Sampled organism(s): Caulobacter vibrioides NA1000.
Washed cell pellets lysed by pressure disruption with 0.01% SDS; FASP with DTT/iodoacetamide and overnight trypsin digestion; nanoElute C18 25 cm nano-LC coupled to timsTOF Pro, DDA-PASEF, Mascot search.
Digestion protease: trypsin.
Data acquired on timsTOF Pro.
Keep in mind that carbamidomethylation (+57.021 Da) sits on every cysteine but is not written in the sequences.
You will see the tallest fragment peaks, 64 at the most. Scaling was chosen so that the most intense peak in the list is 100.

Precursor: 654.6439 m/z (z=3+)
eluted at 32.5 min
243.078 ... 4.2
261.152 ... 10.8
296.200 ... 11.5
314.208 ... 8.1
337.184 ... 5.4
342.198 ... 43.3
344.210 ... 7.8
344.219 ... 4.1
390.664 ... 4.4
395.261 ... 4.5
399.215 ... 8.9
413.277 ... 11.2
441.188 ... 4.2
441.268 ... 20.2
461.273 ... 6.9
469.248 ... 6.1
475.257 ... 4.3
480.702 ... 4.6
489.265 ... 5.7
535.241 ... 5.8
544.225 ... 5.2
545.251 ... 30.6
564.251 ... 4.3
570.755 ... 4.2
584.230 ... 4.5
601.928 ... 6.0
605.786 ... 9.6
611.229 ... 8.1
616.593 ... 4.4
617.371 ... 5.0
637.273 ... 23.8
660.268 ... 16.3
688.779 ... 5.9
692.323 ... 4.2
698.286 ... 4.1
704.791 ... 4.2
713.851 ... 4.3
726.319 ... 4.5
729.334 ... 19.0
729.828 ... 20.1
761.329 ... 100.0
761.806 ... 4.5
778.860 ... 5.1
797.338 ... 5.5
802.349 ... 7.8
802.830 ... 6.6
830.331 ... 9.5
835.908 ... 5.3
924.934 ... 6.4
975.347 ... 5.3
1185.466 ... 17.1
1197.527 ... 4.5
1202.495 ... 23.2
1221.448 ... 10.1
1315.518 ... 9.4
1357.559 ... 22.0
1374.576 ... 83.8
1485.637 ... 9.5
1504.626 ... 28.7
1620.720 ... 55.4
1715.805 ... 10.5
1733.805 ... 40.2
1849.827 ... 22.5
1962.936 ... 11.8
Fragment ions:
* 261.152 = y2
* 545.251 = y4
* 660.268 = y5
* 797.338 = y6
* 480.702 = y7^2+
* 1202.495 = y9
* 637.273 = y10^2+
* 1374.576 = y11
* 761.329 = y12^2+
* 1620.720 = y13
* 1733.805 = y14
* 924.934 = y15^2+
* 342.198 = b3
* 441.268 = b4
* 390.664 = y6-NH3^2+
* 1185.466 = y9-NH3
* 1357.559 = y11-NH3
* 1504.626 = y12-NH3
* 729.334 = y12-CH4SO^2+
* 802.349 = y13-NH3^2+
* 1715.805 = y14-H2O
* 314.208 = a3
* 413.277 = a4
* 461.273 = int LVFT
* 475.257 = int DLVF
Proposed peptides: {"LDLVFTAQNYHDM(ox)HNK": 0.99}
PTMs: oxidation on M13
Molecular formula: C86H128N24O27S
Calculated monoisotopic mass: 1960.9101 Da
Share of listed intensity explained: 69%
Backbone bonds with an ion: 12 of 15
Taxon: Caulobacter vibrioides
Precursor neutral mass: 1960.910 Da